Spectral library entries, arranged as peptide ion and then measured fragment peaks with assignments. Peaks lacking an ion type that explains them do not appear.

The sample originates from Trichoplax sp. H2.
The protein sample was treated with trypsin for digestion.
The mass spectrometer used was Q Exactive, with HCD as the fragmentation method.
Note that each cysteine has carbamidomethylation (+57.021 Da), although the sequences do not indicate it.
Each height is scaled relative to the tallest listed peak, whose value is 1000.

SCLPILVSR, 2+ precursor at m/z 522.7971
86.0968=1000 <Imm-L/I>
175.1188=170 <y1>
183.1486=98 <int(LP-CO)>
211.1440=85 <int(LP)>
220.0749=99 <a2>
248.0694=558 <b2>
324.2267=57 <int(LPI)>
342.7215=96 <y6^2+>
474.3022=109 <y4>
587.3867=47 <y5>
684.4395=913 <y6>
797.5239=170 <y7>
Estimated confidence: near certain

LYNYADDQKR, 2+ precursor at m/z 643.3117
136.0754=1000 <Imm-Y>
175.1182=259 <y1>
249.1591=825 <a2>
250.1183=81 <int(YN-CO)>
277.1539=152 <b2>
278.1114=95 <int(YN)>
363.1993=60 <a3>
391.1961=234 <b3>
546.2933=100 <y4>
661.3239=103 <y5>
732.3578=285 <y6>
895.4162=314 <y7>
1009.4604=291 <y8>
Estimated confidence: near certain

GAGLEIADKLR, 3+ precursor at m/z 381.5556
84.0447=75 <Imm-E-H2O>
84.0811=155 <Imm-K-NH3>
86.0968=1000 <Imm-L/I>
101.0711=256 <a2>
102.0551=64 <Imm-E>
129.0658=93 <b2>
143.1176=192 <int(GL-CO)>
171.1125=104 <int(GL)>
175.1188=129 <y1>
215.1382=79 <int(LE-CO)>
243.1328=57 <int(LE)>
300.1548=40 <int(GLE)>
301.6831=41 <y5^2+>
413.7379=42 <y7-H2O^2+>
416.2963=36 <y3>
507.7990=34 <y9^2+>
602.3617=99 <y5>
715.4479=53 <y6>
844.4805=34 <y7>
Estimated confidence: near certain

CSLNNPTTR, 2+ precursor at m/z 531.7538
86.0969=907 <Imm-L/I>
133.0429=695 <a1>
175.1187=732 <y1>
220.0747=494 <a2>
230.0589=227 <b2-H2O>
248.0697=580 <b2>
343.1431=476 <b3-H2O>
361.1528=231 <b3>
474.2667=1000 <y4>
522.7480=111 <parent-H2O^2+>
588.3109=489 <y5>
702.3518=544 <y6>
815.4359=403 <y7>
902.4709=105 <y8>
Estimated confidence: near certain

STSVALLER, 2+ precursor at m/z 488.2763
72.0814=326 <Imm-V>
74.0607=125 <Imm-T>
84.0449=73 <Imm-E-H2O>
86.0969=1000 <Imm-L/I>
102.0551=76 <Imm-E>
161.0916=70 <a2>
171.0760=60 <b2-H2O>
175.1189=183 <y1>
189.0865=102 <b2>
258.1082=68 <b3-H2O>
417.2444=64 <y3>
530.3245=81 <y4>
601.3643=209 <y5>
787.4680=89 <y7>
Estimated confidence: near certain